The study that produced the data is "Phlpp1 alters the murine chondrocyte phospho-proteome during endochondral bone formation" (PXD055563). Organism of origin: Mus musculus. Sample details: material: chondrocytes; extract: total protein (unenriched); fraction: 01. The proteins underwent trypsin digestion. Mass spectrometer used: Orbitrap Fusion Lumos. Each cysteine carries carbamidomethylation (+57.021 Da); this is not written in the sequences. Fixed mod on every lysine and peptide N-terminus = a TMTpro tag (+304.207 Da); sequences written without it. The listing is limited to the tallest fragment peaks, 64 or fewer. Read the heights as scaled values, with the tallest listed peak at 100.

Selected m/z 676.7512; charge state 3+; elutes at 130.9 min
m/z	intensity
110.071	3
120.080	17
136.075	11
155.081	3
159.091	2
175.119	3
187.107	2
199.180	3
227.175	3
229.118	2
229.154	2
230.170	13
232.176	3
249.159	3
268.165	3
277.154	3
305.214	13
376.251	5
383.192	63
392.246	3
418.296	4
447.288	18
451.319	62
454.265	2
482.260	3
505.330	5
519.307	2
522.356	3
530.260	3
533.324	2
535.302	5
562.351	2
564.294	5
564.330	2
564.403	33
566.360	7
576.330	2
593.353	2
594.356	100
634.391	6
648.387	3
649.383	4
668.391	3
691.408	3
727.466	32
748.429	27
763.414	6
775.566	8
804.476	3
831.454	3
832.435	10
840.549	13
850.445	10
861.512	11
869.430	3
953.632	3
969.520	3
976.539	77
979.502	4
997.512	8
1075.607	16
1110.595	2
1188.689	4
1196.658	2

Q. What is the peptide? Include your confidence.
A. AAFPGLDVLIYLK
Match confidence: 0.99
Close rivals: n/a

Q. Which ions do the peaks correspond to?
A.
  451.319 y1 +K
  564.403 y2 +L
  727.466 y3 +Y
  840.549 y4 +I
  953.632 y5 +L
  376.251 b1 +A
  447.288 b2 +A
  594.356 b3 +F
  691.408 b4 +P
  748.429 b5 +G
  861.512 b6 +L
  976.539 b7 +D
  1075.607 b8 +V
  1188.689 b9 +L
  566.360 a3
  155.081 internal PG
  199.180 internal LI-CO
  227.175 internal LI
  229.118 internal LD
  249.159 internal IY-CO
  268.165 internal PGL
  277.154 internal IY
  383.192 internal PGLD
  482.260 internal PGLDV
  120.080 imm. F
  136.075 imm. Y
  305.214 intact tag

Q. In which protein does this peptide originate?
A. Nucleolar protein 14 (Nop14, Q8R3N1), residues 541 to 553.